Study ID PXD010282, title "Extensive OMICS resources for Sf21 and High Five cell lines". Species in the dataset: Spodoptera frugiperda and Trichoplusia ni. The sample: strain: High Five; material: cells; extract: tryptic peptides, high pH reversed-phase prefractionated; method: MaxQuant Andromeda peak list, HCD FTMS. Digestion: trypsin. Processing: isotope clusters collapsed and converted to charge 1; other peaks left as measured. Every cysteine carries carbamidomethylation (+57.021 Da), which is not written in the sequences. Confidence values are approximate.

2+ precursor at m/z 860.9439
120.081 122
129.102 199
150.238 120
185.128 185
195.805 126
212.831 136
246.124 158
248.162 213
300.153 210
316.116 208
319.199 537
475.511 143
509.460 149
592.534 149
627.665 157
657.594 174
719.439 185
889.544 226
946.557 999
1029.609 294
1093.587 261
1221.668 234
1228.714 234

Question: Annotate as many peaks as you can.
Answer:
248.162  y2
319.199  y3
719.439  y7
889.544  y9
946.557  y10
1093.587  y11
1221.668  y12
185.128  b2
300.153  b3
129.102  y1-H2O
316.116  int. ADE

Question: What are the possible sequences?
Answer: {"LADEAQM[Oxidation]GGLSSLLATK": "99%"}

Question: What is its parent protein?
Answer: SFRICE_001333 (SFRICE_001333, A0A2H1VG93, Spodoptera frugiperda), residues 154 to 170 (not unique: other genes encoding it, 2).

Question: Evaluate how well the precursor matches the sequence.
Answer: Against the calculated m/z of 860.9429, the error is +1.1 ppm.

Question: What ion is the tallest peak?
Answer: m/z 946.557 corresponds to y10, i.e. the last 10 residues (GGLSSLLATK), charge 1+.